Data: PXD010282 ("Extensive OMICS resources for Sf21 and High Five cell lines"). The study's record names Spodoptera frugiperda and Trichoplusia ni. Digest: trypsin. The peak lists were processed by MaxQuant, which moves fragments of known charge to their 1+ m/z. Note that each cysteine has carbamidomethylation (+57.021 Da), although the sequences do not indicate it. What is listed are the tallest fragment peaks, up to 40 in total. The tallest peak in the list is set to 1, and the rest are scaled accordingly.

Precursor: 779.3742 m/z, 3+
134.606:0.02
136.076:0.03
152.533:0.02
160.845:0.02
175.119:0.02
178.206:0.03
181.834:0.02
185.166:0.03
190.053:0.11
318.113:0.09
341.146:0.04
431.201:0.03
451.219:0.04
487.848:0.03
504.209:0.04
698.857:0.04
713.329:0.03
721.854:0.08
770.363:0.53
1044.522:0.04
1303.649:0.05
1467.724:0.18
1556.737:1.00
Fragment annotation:
  136.076 imm(Y)
  175.119 y1
  190.053 b1
  318.113 b2
  431.201 b3
  1044.522 y9
  1303.649 y12
Candidates: {"[Acetyl]-M[Oxidation]QIPNEYVSTAEDVADQVIR": "90%"}
Modifications: acetylation on the N-terminus and oxidation on M1 | Molecular formula: C99H158N26O37S | Intensity explained: 15% | Bond coverage: 6 of 19 | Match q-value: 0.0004 | Precursor neutral mass: 2335.101 Da | Stretches of unproven order: P4-V8, S9-A11, E12-I19